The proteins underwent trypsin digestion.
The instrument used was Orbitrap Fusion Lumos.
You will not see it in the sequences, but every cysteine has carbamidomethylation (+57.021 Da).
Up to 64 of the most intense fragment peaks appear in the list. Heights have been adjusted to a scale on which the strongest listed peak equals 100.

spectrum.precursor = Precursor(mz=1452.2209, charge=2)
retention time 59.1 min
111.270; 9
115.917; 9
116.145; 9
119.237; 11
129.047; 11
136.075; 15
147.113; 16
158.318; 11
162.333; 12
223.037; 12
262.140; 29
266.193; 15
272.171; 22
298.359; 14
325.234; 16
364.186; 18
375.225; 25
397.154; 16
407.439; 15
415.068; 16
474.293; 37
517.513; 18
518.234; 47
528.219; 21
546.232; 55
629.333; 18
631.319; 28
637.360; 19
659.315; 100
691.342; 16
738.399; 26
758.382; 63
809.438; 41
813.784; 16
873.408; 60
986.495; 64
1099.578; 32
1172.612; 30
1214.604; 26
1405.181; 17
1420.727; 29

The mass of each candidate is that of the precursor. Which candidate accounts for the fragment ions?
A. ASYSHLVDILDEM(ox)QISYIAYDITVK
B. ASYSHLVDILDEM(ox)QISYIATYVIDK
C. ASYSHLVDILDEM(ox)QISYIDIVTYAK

B
Count of matched b and y ions: 11 for A, 15 for B and 10 for C.

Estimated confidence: firm, 99%
Labelled peaks:
* 136.075 = Y immonium
* 147.113 = y1
* 262.140 = y2
* 364.186 = int(ISY)
* 375.225 = y3
* 474.293 = y4
* 518.234 = a5
* 528.219 = b5-H2O
* 546.232 = b5
* 631.319 = a6
* 637.360 = y5
* 659.315 = b6
* 738.399 = y6
* 758.382 = b7
* 809.438 = y7
* 873.408 = b8
* 986.495 = b9
* 1099.578 = b10
* 1172.612 = y10
* 1214.604 = b11